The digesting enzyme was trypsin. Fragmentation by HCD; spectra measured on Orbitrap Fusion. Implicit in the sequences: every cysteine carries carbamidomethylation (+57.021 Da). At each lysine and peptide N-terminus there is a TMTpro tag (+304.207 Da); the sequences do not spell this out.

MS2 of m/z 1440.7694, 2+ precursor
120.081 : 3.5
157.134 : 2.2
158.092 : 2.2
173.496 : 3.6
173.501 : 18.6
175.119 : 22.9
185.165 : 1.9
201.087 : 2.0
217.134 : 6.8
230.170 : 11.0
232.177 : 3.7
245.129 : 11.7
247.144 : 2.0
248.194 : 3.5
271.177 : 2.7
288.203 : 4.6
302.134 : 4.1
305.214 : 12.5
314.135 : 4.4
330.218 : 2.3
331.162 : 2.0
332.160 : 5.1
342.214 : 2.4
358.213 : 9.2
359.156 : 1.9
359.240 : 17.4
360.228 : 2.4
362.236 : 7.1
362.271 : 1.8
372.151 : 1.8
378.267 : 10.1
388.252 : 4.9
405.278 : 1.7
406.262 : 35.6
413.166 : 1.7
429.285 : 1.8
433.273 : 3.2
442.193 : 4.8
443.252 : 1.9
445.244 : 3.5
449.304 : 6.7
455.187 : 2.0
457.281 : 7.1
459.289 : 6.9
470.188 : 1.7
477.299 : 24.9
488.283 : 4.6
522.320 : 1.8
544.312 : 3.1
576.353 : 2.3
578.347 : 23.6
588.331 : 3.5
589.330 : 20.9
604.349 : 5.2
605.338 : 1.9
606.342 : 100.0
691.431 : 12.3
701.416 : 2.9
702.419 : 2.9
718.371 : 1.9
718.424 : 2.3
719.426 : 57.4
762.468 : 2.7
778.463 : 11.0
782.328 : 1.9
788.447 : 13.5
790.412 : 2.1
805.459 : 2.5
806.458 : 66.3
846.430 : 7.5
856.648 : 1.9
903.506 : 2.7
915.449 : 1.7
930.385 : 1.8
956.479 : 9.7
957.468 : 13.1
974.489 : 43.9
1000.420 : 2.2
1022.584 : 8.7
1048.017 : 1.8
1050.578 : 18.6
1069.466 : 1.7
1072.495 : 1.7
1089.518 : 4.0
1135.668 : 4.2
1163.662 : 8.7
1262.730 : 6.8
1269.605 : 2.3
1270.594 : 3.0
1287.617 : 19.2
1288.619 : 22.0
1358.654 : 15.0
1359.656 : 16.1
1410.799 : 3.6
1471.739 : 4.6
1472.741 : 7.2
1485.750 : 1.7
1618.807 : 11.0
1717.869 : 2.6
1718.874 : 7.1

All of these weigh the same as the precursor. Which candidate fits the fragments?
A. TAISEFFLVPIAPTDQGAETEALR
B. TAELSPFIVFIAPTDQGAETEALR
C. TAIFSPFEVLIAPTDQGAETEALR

B (TAELSPFIVFIAPTDQGAETEALR).

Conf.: 0.99
Peak identities:
175.119	y1+
288.203	y2+
359.240	y3+
488.283	y4+
589.330	y5+
718.371	y6+
846.430	y8+
974.489	y9+
1089.518	y10+
1287.617	y12+
1358.654	y13+
1471.739	y14+
1618.807	y15+
1717.869	y16+
406.262	b1+
477.299	b2+
606.342	b3+
719.426	b4+
806.458	b5+
903.506	b6+
1050.578	b7+
1163.662	b8+
1262.730	b9+
158.092	y1-NH3+
271.177	y2-NH3+
342.214	y3-NH3+
956.479	y9-H2O+
957.468	y9-NH3+
1072.495	y10-NH3+
1269.605	y12-H2O+
1270.594	y12-NH3+
459.289	b2-H2O+
588.331	b3-H2O+
701.416	b4-H2O+
788.447	b5-H2O+
378.267	a1+
449.304	a2+
578.347	a3+
691.431	a4+
778.463	a5+
1022.584	a7+
1135.668	a8+
201.087	int. AE
217.134	int. PF-CO
245.129	int. PF
247.144	int. VF
302.134	int. AET
314.135	int. PTD
332.160	int. SPF
358.213	int. PFI
359.156	int. GAET
360.228	int. FIV
372.151	int. DQGA
442.193	int. PTDQ
445.244	int. LSPF
457.281	int. PFIV
604.349	int. PFIVF
120.081	F immonium
305.214	cleaved tag
1288.619	y12+ 13C
1359.656	y13+ 13C
1472.741	y14+ 13C